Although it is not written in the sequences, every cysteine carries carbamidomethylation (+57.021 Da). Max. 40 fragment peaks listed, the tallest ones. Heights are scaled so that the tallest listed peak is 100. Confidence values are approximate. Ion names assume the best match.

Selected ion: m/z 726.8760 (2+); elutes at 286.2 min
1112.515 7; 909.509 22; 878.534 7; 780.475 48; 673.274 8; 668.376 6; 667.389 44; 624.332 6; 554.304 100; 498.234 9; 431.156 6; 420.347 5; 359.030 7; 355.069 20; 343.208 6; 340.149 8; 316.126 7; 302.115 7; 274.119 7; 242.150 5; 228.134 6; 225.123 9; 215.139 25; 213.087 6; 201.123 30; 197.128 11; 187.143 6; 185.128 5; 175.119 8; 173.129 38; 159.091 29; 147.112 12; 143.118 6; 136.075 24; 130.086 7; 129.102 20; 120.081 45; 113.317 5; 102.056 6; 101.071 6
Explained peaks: 175.119 = y1+ +R, 343.208 = y3+ +PA, 554.304 = y5+ +PN, 667.389 = y6+ +L, 780.475 = y7+ +L, 909.509 = y8+ +E, 673.274 = b5+, 225.123 = b2-H2O+, 340.149 = b3-H2O+, 102.056 = a1+, 215.139 = a2+, 274.119 = int. DW-CO, 302.115 = int. DW, 316.126 = int. WE, 431.156 = int. DWE, 159.091 = imm W
Leading candidate: ELDWELLPNPAR (confident, 99%)
Modifications: none
Elemental formula: C66H101N17O20
Mass error: -2.4 ppm
Explained intensity: 53%
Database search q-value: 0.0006
Source protein: 26S proteasome non-ATPase regulatory subunit 1 (TRIADDRAFT_64198, B3S5N5)
Protein positions: 891-902
Precursor neutral mass: 1451.737 Da

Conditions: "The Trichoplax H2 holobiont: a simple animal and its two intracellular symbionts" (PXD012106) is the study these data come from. Material from Trichoplax sp. H2 was analysed. The sample: material: whole animals. Digestion was done with trypsin. Peptides were fragmented with HCD and the spectra were recorded on Q Exactive.